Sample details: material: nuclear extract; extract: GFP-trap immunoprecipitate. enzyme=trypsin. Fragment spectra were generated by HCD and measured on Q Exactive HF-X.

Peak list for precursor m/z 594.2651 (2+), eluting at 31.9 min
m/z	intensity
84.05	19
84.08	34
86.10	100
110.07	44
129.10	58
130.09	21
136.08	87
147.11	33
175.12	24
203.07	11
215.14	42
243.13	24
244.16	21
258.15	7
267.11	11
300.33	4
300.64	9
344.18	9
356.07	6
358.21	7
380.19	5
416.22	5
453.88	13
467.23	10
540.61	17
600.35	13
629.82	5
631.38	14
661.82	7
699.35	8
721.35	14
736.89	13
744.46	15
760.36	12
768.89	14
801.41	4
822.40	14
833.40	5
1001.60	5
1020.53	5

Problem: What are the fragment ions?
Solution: {"147.11": "y1 +K", "244.16": "y2 +P", "358.21": "y3 +N", "721.35": "y6 +EAY", "822.40": "y7 +T", "203.07": "b2 +SD", "129.10": "y1-H2O", "130.09": "y1-NH3", "84.05": "imm. E-H2O", "84.08": "imm. K-NH3", "136.08": "imm. Y"}

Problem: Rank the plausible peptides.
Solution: SDYTEAYNPK - confident